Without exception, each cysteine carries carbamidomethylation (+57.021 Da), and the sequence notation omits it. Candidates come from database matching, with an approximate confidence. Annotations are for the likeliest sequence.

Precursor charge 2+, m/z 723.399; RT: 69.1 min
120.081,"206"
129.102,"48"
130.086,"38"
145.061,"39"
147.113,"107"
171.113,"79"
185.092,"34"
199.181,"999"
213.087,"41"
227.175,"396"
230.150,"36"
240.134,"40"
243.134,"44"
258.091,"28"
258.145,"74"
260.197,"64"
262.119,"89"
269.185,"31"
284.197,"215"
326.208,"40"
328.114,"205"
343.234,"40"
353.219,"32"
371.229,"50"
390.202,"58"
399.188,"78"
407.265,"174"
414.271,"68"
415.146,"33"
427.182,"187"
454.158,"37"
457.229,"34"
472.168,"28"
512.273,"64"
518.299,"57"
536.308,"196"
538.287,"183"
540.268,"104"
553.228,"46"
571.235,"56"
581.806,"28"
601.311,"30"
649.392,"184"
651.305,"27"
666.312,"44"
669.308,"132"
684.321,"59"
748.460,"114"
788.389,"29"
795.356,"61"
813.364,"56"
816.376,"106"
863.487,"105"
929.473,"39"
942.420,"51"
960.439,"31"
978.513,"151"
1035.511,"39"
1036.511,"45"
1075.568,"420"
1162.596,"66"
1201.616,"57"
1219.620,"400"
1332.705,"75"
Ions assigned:
147.113,y1 +K
260.197,y2 +L
407.265,y3 +F
536.308,y4 +E
649.392,y5 +L
748.460,y6 +V
863.487,y7 +D
978.513,y8 +D
1075.568,y9 +P
538.287,y9^2
1162.596,y10 +S
581.806,y10^2
1219.620,y11 +G
1332.705,y12 +L
227.175,b2 +IL
284.197,b3 +G
371.229,b4 +S
129.102,y1-18
130.086,y1-17
518.299,y4-18
1201.616,y11-18
601.311,y11-18^2
353.219,b4-18
199.181,a2
343.234,a4
145.061,int GS
171.113,int LG
185.092,int SP
213.087,int PD
240.134,int LGS-18
243.134,int LE
258.145,int LGS
328.114,int PDD
390.202,int LEF
415.146,int SPDD
427.182,int PDDV
457.229,int DVLE
540.268,int PDDVL
669.308,int PDDVLE
120.081,immonium F
What it could be: {"ILGSPDDVLEFLK": "99%"}
Mods: none
Molecular formula: C67H108N14O21
Calculated monoisotopic mass: 1444.7813 Da
Source protein: Fructose-1,6-bisphosphatase 1 (FBP1, P09467)
Position in protein: 318-330
Protein's organism: Homo sapiens
Precursor neutral mass: 1444.783 Da
Order not shown by the fragments: none

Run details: The material is from Homo sapiens. Dissociation method: HCD.